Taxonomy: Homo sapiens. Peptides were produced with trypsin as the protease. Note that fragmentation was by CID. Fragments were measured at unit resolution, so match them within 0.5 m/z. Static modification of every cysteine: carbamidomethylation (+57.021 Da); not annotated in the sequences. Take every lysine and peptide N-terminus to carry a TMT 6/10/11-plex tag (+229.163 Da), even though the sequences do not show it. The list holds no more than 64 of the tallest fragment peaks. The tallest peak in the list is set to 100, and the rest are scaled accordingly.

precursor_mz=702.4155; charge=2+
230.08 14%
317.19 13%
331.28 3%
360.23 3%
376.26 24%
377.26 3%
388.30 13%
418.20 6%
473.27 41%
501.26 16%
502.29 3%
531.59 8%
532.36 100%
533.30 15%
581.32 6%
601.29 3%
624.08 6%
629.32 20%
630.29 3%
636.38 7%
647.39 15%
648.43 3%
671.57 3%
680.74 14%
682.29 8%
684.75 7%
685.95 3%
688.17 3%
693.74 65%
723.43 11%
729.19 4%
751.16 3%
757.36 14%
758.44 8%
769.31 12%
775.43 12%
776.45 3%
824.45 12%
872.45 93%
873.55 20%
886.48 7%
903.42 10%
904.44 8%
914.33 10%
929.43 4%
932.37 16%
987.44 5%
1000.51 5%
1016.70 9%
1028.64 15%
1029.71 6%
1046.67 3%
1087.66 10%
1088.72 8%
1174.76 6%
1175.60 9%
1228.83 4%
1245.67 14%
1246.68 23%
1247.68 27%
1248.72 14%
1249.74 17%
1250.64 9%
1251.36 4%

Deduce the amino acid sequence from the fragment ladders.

For the precursor at m/z 702.4155 in charge state 2+, the neutral mass is 1402.816 Da.

Stepping through the y ions from the C-terminus, beginning from water plus a proton (19.018):
y1 376.26: +357.24 = K(+229.16)
y? 532.36: +156.10 = a gap consistent with R, or G + V
y? 647.39: +115.03 = D
y? 775.43: +128.04 = Q
y? 903.42: +127.99 = Q
y? 1016.70: +113.28 = L/I
y? 1087.66: +70.96 = A
What remains between the final y ion and the whole peptide (MH+)? 316.16 = S with the terminal +229.16

b-ion ladder, read starting at the N-terminus, from a single proton (1.007):
b1 317.19: +316.18 = S with the terminal +229.16
b2 388.30: +71.11 = A
b3 501.26: +112.96 = L/I
b4 629.32: +128.06 = Q
b5 757.36: +128.04 = Q
b6 872.45: +115.09 = D
b7 929.43: +56.98 = G
b8 1028.64: +99.21 = V
MH+ - H2O - last b ion: 357.17 = K(+229.16)

The match is SALQQDGVK (calculated mass 1402.819 Da). These steps cannot tell L from I.

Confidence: 99%
Peak identities: 317.19 (b1); 360.23 (a2); 376.26 (y1); 377.26 (y1 13C); 388.30 (b2); 473.27 (a3); 501.26 (b3); 502.29 (b3 13C); 532.36 (y3); 533.30 (y3 13C); 601.29 (a4); 629.32 (b4); 647.39 (y4); 648.43 (y4 13C); 693.74 (p-H2O 2+); 757.36 (b5); 775.43 (y5); 776.45 (y5 13C); 872.45 (b6); 873.55 (b6 13C); 886.48 (y6-NH3); 903.42 (y6); 929.43 (b7); 1000.51 (a8); 1016.70 (y7); 1028.64 (b8); 1029.71 (b8 13C); 1087.66 (y8); 1088.72 (y8 13C)